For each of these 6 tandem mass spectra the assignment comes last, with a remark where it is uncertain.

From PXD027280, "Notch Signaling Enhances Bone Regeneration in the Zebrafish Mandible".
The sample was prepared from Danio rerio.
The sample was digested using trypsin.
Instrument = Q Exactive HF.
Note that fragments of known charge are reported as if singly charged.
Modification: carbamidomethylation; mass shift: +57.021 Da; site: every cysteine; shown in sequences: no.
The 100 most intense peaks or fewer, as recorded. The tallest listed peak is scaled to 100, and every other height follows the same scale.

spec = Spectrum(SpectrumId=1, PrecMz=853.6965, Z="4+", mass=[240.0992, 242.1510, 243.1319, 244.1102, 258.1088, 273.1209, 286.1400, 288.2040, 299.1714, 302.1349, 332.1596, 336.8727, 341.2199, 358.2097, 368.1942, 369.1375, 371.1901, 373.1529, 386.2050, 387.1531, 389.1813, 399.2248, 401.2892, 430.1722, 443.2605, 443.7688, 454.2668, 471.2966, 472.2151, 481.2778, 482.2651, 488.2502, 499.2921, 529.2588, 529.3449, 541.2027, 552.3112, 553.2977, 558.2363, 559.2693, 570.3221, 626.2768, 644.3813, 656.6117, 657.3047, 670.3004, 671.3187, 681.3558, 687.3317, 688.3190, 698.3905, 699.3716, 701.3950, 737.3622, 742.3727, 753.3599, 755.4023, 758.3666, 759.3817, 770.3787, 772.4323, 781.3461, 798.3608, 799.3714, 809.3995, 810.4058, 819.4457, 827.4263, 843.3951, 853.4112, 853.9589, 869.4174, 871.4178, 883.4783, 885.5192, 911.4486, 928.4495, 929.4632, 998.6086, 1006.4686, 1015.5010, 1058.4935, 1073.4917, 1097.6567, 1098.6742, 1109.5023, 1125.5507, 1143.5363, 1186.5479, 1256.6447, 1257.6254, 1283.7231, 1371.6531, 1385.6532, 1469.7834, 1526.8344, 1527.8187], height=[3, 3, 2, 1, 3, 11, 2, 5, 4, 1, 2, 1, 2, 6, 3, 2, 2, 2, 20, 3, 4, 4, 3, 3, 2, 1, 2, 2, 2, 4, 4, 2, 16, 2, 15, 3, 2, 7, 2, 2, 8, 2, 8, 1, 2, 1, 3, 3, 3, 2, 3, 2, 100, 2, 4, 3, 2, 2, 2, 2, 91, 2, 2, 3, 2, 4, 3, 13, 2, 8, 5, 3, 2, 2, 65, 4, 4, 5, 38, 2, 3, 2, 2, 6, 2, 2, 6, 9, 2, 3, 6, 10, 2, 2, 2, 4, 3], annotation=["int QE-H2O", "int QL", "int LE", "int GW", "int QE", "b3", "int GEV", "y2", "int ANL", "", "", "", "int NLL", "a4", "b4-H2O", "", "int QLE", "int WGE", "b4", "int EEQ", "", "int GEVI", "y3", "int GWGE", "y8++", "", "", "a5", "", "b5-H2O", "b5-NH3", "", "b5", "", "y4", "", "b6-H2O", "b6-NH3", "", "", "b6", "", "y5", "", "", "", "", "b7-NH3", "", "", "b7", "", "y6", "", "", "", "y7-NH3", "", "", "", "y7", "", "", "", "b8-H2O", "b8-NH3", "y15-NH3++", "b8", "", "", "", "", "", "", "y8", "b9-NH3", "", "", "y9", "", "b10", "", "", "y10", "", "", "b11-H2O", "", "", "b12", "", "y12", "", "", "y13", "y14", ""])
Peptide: SANLLAQETSQLEEQLQGWGEVILAGDQILR at M+2 [95%]
Elemental formula: C148H241N41O51; Matched intensity: 80%; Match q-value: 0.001; Protein match: ADP-ribosylation factor-like 6 interacting protein (arl6ip1, Q7ZWB4); Protein's organism: Danio rerio; Residues whose order the peaks leave open: S1-N3, T9-S10, Q11-L12, E13-Q17, G20-E21, L30-R31

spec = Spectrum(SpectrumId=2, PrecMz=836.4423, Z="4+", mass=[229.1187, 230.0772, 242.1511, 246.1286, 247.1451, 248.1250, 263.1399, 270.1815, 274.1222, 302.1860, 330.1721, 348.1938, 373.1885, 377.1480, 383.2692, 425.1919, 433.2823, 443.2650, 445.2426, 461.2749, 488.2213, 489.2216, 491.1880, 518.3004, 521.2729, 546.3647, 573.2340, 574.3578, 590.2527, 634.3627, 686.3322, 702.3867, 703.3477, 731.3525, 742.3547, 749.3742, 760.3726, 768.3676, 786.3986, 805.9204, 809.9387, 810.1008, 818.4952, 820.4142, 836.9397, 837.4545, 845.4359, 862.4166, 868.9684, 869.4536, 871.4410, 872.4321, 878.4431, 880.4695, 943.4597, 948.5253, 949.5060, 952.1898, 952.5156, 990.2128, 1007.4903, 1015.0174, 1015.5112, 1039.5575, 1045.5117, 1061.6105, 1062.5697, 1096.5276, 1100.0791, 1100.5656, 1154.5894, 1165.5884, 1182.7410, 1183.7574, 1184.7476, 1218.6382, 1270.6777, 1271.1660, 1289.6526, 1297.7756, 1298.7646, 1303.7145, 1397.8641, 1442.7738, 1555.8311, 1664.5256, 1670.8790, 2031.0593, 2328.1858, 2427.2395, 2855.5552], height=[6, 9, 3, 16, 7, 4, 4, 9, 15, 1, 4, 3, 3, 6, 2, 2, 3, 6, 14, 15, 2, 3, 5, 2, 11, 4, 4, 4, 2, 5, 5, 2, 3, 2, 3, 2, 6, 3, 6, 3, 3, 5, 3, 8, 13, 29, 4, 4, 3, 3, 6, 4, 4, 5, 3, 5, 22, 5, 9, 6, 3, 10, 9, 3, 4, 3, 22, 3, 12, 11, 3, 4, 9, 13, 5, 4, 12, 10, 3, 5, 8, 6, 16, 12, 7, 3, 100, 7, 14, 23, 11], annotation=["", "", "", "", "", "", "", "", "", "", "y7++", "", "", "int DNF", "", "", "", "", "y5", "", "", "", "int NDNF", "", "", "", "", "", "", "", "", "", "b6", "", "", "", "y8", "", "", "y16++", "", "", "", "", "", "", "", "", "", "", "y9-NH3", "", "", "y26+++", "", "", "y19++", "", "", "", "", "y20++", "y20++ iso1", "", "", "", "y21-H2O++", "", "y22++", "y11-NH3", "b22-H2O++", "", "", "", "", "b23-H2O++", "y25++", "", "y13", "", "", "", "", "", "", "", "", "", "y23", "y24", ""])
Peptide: VINDNFVIVEGLMSTVHAITATQKTVDGPSGK at M+1 [90%]
Elemental formula: C146H241N39O48S; Matched intensity: 28%; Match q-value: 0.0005; Protein match: Glyceraldehyde-3-phosphate dehydrogenase (gapdh, Q5XJ10); Protein's organism: Danio rerio; Residues whose order the peaks leave open: V1-F6, G11-L12, S14-V16, H17-I19, T20-K24, V26-D27, G28-K32

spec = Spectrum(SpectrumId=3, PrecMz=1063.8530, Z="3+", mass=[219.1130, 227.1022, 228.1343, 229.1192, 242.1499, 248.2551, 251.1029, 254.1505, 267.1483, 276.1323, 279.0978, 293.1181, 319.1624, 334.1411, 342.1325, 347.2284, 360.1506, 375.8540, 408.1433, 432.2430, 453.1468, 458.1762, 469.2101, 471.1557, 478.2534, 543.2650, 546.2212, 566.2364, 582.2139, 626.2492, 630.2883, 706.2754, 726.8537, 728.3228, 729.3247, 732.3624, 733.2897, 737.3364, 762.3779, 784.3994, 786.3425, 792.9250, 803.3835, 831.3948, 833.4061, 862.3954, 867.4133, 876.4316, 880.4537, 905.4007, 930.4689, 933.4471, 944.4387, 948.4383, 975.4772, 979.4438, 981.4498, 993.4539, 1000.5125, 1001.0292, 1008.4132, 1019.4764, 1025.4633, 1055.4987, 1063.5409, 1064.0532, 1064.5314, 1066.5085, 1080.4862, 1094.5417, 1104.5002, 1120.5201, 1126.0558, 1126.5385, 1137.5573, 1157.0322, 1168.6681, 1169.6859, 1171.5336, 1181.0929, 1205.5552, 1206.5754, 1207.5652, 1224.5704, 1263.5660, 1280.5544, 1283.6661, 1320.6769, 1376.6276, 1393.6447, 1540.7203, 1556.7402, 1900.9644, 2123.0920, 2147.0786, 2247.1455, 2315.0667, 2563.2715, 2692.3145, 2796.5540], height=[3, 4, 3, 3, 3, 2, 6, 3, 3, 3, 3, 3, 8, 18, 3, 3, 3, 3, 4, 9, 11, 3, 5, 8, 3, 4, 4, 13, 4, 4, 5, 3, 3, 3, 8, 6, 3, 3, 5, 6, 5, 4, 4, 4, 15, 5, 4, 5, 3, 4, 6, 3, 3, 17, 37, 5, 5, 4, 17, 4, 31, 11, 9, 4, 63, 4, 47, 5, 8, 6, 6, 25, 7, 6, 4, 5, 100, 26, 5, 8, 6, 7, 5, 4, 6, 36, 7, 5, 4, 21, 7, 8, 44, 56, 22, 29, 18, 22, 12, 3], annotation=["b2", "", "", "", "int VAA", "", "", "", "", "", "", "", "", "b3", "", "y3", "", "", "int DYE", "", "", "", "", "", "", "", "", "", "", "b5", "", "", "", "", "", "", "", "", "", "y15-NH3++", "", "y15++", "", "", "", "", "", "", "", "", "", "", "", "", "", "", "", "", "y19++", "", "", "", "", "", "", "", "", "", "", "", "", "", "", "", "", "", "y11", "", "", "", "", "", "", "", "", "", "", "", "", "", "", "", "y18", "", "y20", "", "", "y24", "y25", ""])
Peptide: FADYESDLTFVGCVGMLDPPRTEVAASIK at M+1 [90%]
Elemental formula: C141H218N34O46S2; Matched intensity: 25%; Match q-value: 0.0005; Protein match: Calcium-transporting ATPase (atp2a2a, A0A8M2BEU8); Protein's organism: Danio rerio; Residues whose order the peaks leave open: F1-A2, S6-T9, G12-V14, G15-D18, P19-A26, S27-K29

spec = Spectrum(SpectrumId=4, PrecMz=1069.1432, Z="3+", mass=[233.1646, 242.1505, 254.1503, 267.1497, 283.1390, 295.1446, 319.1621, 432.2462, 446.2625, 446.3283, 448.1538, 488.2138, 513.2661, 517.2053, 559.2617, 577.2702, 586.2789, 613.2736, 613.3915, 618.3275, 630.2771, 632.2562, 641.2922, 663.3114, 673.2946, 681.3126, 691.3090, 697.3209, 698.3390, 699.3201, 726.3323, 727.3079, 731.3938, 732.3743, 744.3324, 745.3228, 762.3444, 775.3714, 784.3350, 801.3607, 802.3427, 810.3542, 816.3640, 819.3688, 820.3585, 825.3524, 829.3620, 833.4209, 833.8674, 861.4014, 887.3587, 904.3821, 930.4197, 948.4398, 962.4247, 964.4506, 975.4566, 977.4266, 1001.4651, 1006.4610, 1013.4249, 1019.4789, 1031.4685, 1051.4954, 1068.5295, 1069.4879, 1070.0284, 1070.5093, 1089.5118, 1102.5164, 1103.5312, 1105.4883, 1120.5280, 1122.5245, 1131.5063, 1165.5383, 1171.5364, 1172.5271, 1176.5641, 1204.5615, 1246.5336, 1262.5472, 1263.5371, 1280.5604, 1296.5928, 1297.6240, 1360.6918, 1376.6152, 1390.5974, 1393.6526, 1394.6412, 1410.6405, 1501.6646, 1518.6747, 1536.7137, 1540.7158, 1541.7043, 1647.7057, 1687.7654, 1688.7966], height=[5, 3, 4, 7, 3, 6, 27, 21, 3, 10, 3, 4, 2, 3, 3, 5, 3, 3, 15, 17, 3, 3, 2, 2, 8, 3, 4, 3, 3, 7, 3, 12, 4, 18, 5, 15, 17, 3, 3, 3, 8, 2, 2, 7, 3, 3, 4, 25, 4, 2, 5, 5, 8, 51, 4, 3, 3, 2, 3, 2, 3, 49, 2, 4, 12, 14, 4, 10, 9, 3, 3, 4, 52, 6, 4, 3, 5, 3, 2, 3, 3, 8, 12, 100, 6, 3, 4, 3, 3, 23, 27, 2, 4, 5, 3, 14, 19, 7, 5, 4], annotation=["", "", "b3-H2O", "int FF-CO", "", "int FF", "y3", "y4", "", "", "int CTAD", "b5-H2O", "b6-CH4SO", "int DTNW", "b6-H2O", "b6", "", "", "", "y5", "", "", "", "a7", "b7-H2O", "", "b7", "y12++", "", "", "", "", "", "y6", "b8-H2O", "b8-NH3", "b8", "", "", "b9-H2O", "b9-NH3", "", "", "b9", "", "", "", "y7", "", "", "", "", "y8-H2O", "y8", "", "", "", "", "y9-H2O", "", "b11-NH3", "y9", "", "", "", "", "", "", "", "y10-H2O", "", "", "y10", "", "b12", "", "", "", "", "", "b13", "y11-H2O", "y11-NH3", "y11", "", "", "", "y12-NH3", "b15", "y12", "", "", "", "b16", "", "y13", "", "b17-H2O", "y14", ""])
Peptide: GTLSM(+15.99)ANAGPNTN(+0.98)GSQFFICTADTNWLDGK [95%]
Elemental formula: C136H205N37O49S2; Matched intensity: 66%; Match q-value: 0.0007; Protein match: Peptidyl-prolyl cis-trans isomerase (ppiab, Q6PC53); Protein's organism: Danio rerio; Residues whose order the peaks leave open: G1-A6, P10-T12, G14-S15, D28-K30

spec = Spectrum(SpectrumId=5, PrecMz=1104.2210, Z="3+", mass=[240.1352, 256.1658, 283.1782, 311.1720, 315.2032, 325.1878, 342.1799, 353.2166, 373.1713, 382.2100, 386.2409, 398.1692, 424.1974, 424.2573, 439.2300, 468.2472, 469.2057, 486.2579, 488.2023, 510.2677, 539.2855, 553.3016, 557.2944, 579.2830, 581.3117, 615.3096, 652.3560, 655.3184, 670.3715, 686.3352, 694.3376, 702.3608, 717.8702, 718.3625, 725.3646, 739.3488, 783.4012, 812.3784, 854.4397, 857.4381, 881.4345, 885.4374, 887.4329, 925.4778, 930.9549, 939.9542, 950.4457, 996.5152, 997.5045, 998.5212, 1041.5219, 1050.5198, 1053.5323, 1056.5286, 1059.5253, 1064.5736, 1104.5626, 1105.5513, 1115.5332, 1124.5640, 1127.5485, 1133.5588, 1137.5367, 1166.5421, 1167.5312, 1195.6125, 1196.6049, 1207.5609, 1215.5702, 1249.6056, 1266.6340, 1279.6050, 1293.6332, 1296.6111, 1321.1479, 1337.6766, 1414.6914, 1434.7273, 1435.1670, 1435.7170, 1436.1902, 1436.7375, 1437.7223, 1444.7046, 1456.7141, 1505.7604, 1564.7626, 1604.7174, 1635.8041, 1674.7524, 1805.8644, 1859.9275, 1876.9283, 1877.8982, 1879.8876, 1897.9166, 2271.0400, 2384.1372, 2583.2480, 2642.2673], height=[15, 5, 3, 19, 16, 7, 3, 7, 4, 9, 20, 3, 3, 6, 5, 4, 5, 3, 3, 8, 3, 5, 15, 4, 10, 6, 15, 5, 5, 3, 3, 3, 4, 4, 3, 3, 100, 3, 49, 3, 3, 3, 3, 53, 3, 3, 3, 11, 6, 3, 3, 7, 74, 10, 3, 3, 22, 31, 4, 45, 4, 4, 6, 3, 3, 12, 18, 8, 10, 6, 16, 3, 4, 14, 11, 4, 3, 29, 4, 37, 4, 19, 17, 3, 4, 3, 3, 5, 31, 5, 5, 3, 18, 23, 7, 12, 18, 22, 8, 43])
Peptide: no confident match

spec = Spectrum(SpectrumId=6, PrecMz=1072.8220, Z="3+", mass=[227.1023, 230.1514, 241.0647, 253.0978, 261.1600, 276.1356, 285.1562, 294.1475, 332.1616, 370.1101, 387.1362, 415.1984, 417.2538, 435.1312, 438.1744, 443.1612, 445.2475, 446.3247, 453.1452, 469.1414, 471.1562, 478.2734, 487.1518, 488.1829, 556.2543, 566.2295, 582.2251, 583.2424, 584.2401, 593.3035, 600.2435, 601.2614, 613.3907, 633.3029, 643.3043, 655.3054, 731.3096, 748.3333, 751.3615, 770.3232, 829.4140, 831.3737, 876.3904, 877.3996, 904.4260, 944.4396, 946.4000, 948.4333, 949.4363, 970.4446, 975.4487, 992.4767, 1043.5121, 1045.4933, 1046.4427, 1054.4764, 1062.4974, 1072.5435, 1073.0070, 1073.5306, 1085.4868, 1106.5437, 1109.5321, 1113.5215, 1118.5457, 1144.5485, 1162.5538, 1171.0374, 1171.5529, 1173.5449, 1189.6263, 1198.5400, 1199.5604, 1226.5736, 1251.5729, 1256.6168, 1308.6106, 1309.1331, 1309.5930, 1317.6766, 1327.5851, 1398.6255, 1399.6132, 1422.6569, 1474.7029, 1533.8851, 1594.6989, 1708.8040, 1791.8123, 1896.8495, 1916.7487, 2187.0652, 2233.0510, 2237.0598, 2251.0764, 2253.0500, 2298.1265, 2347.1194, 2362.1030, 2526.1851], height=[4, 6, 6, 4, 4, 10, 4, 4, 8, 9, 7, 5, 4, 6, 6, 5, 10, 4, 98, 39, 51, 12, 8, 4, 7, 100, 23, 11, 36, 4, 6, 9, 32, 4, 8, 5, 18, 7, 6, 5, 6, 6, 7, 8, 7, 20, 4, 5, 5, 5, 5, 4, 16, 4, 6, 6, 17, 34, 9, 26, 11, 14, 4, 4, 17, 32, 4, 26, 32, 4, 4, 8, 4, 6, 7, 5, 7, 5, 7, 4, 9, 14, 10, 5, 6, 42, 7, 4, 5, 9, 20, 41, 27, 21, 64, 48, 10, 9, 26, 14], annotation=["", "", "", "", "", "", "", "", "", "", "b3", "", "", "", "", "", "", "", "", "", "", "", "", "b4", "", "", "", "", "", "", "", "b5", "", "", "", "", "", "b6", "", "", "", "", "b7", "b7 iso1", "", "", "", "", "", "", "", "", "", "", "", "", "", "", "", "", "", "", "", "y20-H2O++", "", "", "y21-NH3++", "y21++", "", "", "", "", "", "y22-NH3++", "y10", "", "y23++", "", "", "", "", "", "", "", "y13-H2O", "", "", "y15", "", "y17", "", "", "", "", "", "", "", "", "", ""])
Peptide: CPETLFQPSFIGMESAGIHETTYNSIMK(+27.99) [40%]